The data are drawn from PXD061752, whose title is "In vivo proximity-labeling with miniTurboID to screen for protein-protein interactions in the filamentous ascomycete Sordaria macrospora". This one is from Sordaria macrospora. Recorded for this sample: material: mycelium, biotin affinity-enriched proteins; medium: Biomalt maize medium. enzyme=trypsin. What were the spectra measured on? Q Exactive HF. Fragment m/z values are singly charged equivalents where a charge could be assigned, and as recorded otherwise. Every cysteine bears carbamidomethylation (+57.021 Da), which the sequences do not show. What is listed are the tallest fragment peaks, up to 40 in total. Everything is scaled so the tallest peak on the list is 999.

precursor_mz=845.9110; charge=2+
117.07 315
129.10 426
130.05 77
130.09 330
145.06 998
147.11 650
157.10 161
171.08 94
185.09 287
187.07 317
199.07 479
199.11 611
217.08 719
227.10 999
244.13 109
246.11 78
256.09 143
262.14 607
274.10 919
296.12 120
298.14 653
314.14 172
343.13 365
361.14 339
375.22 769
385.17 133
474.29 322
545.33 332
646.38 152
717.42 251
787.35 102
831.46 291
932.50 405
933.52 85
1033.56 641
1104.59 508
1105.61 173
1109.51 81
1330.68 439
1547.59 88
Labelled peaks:
mz,ion
147.11,y1
262.14,y2
375.22,y3
474.29,y4
545.33,y5
646.38,y6
717.42,y7
831.46,y8
932.50,y9
1033.56,y10
1104.59,y11
1330.68,y13
145.06,b2
274.10,b3
361.14,b4
129.10,y1-H2O
130.09,y1-NH3
244.13,y2-H2O
256.09,b3-H2O
343.13,b4-H2O
117.07,a2
246.11,a3
157.10,int(SP-CO)
185.09,int(SP)
187.07,int(GE)
199.07,int(ES-H2O)
199.11,int(PE-CO)
217.08,int(ES)
227.10,int(PE)
296.12,int(ESP-H2O)
298.14,int(PEA)
314.14,int(ESP)
385.17,int(SPEA)
Possible peptides: {"SGESPEATTNATAVLDK": 0.99}
PTMs: none
Mass error: +1.0 ppm
Intensity explained: 95%
Bond coverage: 14 of 16
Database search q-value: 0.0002
Observed mass: 1689.807 Da